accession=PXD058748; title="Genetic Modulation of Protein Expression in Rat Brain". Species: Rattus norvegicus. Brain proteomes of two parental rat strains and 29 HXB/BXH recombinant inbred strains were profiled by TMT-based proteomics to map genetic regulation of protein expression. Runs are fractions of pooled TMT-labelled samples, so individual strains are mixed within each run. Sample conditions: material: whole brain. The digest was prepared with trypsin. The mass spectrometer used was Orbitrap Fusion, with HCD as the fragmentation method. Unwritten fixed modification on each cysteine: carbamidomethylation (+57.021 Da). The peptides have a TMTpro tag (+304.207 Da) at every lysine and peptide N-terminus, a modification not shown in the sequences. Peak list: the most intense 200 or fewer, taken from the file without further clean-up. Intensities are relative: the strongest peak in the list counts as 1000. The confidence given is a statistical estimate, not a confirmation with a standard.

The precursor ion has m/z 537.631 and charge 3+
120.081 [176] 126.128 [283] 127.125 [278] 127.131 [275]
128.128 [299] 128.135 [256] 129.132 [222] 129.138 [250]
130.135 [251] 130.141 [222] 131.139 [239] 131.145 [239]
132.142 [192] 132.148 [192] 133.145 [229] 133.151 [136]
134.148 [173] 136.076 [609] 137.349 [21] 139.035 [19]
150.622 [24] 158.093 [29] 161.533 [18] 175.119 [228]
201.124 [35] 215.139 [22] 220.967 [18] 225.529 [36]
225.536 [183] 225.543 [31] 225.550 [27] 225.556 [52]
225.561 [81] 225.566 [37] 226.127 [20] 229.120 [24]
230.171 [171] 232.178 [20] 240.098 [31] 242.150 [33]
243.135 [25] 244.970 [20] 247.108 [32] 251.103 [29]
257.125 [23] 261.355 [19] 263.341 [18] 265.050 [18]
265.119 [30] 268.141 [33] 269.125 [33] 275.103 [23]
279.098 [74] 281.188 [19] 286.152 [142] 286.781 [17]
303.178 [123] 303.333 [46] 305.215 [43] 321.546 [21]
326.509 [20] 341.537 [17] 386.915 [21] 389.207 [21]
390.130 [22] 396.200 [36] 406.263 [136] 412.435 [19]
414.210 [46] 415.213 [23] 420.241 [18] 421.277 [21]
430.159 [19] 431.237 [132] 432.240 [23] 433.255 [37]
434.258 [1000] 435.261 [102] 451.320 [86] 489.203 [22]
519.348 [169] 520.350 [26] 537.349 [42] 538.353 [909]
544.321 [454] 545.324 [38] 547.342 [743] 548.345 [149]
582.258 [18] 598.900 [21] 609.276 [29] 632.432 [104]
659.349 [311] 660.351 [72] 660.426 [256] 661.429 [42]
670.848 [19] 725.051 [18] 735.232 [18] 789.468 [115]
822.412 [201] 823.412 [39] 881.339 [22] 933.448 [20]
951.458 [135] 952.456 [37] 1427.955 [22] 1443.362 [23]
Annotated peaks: 175.119 y1 +R | 303.178 y2 +Q | 431.237 y3 +Q | 544.321 y4 +L | 659.349 y5 +D | 822.412 y6 +Y | 951.458 y7 +E | 434.258 b1 +E | 547.342 b2 +L | 660.426 b3 +L | 789.468 b4 +E | 158.093 y1-NH3 | 286.152 y2-NH3 | 414.210 y3-NH3 | 933.448 y7-H2O | 406.263 a1 | 519.348 a2 | 632.432 a3 | 201.124 internal-DL-CO | 215.139 internal-LE-CO | 229.120 internal-DL | 242.150 internal-LQ | 243.135 internal-LE | 251.103 internal-YD-CO | 257.125 internal-QQ | 279.098 internal-YD | 136.076 imm. Y | 305.215 intact tag | 126.128 tag reporter | 127.125 tag reporter | 127.131 tag reporter | 128.128 tag reporter | 128.135 tag reporter | 129.132 tag reporter | 129.138 tag reporter | 130.135 tag reporter | 130.141 tag reporter | 131.139 tag reporter | 131.145 tag reporter | 132.142 tag reporter | 132.148 tag reporter | 133.145 tag reporter | 133.151 tag reporter | 134.148 tag reporter | 415.213 y3-NH3 isotope | 432.240 y3 isotope | 435.261 b1 isotope | 520.350 a2 isotope | 545.324 y4 isotope | 548.345 b2 isotope | 660.351 y5 isotope | 661.429 b3 isotope | 823.412 y6 isotope | 952.456 y7 isotope
Ranked matches:
1. ELLEYDLQQR, 0.99
Formula: C65[13C]7H116N16[15N]2O23 | Theoretical neutral mass: 1609.8636 Da | Backbone bonds with an ion: 9 of 9 | Species: Rattus norvegicus | Observed mass: 1609.871 Da